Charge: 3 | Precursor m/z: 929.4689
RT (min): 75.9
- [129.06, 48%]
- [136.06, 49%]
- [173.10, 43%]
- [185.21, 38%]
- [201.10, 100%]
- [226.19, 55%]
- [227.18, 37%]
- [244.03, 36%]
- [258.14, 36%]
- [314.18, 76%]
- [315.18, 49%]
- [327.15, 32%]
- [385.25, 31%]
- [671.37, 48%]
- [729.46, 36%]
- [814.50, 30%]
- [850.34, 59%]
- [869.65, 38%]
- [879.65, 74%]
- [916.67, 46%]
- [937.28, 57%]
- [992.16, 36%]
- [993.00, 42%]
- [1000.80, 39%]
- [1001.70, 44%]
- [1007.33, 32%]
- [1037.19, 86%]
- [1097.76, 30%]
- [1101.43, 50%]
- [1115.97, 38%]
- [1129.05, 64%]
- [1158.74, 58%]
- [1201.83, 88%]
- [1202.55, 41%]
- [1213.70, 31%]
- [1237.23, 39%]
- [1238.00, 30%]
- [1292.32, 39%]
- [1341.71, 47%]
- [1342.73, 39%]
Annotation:
mz,ion
244.03,y2
315.18,y3
671.37,y6
869.65,y8
1097.76,y10
1341.71,y12
879.65,y16++
937.28,y17++
1000.80,y18++
1201.83,y22++
1237.23,y23++
201.10,b2
314.18,b3
385.25,b4
1158.74,b22++
129.06,y1-H2O
226.19,y2-H2O
173.10,a2
1342.73,y12 M+1
Ranking:
  AELASNEAQDCVTIEDVEVVSLRAPK, high
Mods: none; Formula: C117H196N32O44S; Theoretical neutral mass: 2785.3804 Da; Precursor error: +1.6 ppm; Bonds covered: 13 of 25; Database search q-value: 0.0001; Stretches of unproven order: A1-E2, S5-A8, C11-I14, E15-D16, V17-E18, S21-L22, P25-K26

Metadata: The sample was obtained from Xenopus laevis. The sample: material: egg extract; extract: biotinylated H3.3 N-terminal tail peptide pull-down, streptavidin beads. Enzyme used for proteolysis: trypsin. Note that the data were acquired on Orbitrap Fusion with HCD fragmentation. Fragment tolerance: 0.5 m/z.